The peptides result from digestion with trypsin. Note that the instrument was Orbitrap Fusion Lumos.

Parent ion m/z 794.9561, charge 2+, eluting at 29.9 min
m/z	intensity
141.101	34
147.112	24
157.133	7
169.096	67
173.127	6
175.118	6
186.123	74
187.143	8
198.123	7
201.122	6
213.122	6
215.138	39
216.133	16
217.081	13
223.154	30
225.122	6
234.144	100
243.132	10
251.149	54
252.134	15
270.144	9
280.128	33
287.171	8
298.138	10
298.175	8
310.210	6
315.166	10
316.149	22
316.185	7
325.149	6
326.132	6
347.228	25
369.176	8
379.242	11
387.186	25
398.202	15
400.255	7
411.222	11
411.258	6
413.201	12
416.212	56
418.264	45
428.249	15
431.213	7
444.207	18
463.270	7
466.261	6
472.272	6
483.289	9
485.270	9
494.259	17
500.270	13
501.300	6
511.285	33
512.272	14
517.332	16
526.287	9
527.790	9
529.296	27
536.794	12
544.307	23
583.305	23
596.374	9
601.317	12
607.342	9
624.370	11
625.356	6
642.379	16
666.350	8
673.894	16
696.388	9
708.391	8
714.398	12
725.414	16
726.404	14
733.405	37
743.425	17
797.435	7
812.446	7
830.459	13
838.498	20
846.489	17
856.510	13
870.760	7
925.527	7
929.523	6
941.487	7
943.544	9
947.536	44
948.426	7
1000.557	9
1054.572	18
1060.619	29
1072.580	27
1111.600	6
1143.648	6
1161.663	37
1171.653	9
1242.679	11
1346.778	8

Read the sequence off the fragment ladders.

The precursor m/z of 794.9561 at charge 2+ translates to a neutral mass of 1587.898 Da.

The y ions, taken from the C-terminus, build up from water plus a proton (19.018):
y1 147.112: +128.094 = K
y2 234.144: +87.032 = S
y3 347.228: +113.084 = L/I
y4 418.264: +71.036 = A
y5 517.332: +99.068 = V
y7 733.405: +216.073 = a gap, perhaps D + T, or E + S
y8 846.489: +113.084 = L/I
y9 947.536: +101.047 = T
y10 1060.619: +113.083 = L/I
y11 1161.663: +101.044 = T
y12 1346.778: +185.115 = K(+57.02)
Beyond the last y ion, up to the whole peptide (MH+): 242.13 = a gap, perhaps E + L/I, or K + N

b series, reading in from the N-terminus, initial value a proton (1.007):
b2 243.132: +242.125 = a gap, perhaps E + L/I, or K + N
b3 428.249: +185.117 = K(+57.02)
b4 529.296: +101.047 = T
b5 642.379: +113.083 = L/I
b6 743.425: +101.046 = T
b7 856.510: +113.085 = L/I
b8 943.544: +87.034 = S
b9 1072.580: +129.036 = E
b10 1171.653: +99.073 = V
b11 1242.679: +71.026 = A
Difference between MH+ less water and the last b ion: 328.22 = an unassigned stretch

These singly charged ions give only part of the sequence: [242.125]K(cam)TLTLSEVALSK. Read L as L or I.

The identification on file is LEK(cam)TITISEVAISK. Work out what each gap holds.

LE weighs 242.127, for the gap of 242.125.
The peptide's calculated mass is 1587.908 Da.

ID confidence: strong, 90%
Identified fragments: 147.11 is y1, 173.13 is IS-CO internal, 201.12 is IS internal, 215.14 is a2, 216.13 is y2-H2O, 217.08 is SE internal, 225.12 is b2-H2O, 234.14 is y2, 243.13 is b2, 287.17 is K(cam)T internal, 298.14 is SEV-H2O internal, 298.18 is TIT-H2O internal, 315.17 is EK(cam) internal, 316.15 is SEV internal, 316.19 is TIT internal, 347.23 is y3, 387.19 is SEVA internal, 398.20 is EK(cam)T-H2O internal, 400.26 is a3, 411.22 is b3-NH3, 416.21 is EK(cam)T internal, 418.26 is y4, 428.25 is b3, 431.21 is TISE internal, 463.27 is b8-H2O 2+, 472.27 is b8 2+, 501.30 is a4, 511.29 is b4-H2O, 512.27 is b4-NH3, 517.33 is y5, 527.79 is b9-H2O 2+, 529.30 is b4, 536.79 is b9 2+, 624.37 is b5-H2O, 625.36 is b5-NH3, 642.38 is b5, 673.89 is y12 2+, 725.41 is b6-H2O, 726.40 is b6-NH3, 733.41 is y7, 743.43 is b6, 838.50 is b7-H2O, 846.49 is y8, 856.51 is b7, 925.53 is b8-H2O, 929.52 is y9-H2O, 943.54 is b8, 947.54 is y9, 1054.57 is b9-H2O, 1060.62 is y10, 1072.58 is b9, 1143.65 is y11-H2O, 1161.66 is y11, 1171.65 is b10, 1242.68 is b11, 1346.78 is y12